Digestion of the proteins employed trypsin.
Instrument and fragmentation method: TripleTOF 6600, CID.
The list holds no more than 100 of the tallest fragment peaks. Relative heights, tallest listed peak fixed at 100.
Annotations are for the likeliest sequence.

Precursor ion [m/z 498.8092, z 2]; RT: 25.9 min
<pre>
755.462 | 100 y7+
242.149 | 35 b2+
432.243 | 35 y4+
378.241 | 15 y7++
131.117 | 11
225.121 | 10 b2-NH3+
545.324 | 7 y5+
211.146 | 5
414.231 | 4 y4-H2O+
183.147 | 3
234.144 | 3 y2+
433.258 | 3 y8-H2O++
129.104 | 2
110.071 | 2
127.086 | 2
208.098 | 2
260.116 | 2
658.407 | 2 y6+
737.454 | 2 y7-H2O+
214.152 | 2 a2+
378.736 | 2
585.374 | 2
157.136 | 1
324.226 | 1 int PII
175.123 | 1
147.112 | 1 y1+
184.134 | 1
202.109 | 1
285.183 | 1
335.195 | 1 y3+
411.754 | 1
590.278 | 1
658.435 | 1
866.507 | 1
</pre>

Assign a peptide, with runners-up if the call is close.
1) IQPIIPTSK 0.99

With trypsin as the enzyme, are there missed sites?
No site was missed.

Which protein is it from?
Uncharacterized protein (LOC115714370, A0A803PES2), residues 61 to 69 (shared; other genes: 1).

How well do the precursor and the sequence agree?
Against the calculated m/z of 498.8080, the error is +2.3 ppm.